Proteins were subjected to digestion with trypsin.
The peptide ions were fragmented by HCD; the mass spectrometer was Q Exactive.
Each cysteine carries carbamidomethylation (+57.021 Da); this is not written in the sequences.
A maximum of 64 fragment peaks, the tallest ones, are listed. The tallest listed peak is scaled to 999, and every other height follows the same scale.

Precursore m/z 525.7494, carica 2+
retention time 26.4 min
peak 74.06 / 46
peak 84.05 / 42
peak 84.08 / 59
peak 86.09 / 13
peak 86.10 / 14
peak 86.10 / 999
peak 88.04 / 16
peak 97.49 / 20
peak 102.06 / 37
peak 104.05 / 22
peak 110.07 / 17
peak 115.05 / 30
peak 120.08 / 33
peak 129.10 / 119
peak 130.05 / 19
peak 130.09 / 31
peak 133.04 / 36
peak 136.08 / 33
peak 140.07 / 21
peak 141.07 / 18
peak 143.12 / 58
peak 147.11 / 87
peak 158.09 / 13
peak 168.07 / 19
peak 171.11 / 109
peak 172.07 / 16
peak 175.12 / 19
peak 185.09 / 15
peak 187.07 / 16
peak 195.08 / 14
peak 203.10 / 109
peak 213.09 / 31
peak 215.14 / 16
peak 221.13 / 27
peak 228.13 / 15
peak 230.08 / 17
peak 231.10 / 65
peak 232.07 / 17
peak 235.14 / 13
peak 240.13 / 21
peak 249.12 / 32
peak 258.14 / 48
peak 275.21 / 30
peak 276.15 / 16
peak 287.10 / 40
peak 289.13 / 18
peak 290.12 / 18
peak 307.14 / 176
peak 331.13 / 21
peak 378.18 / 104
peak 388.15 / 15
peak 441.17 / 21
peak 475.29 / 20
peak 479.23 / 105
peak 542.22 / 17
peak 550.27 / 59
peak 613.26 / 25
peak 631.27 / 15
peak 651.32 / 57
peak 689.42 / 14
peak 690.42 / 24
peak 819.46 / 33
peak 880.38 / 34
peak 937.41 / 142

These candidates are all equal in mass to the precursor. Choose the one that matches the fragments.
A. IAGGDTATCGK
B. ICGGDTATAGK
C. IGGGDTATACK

Option C: IGGGDTATACK.

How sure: confident
Labelled peaks: [(86.10, "immonium L/I"), (307.14, "y2"), (937.41, "y10"), (129.10, "y1-H2O"), (171.11, "b2"), (479.23, "y4"), (378.18, "y3"), (147.11, "y1"), (84.08, "immonium K-NH3"), (550.27, "y5"), (143.12, "a2"), (651.32, "y6"), (74.06, "immonium T"), (287.10, "int. GGGD"), (133.04, "immonium C(cam)"), (880.38, "y9"), (130.09, "y1-NH3"), (115.05, "int. GG"), (331.13, "int. GGDT"), (289.13, "y2-H2O"), (290.12, "y2-NH3"), (230.08, "int. GGD"), (232.07, "int. AC"), (172.07, "int. GGG"), (88.04, "immonium D"), (228.13, "b3")]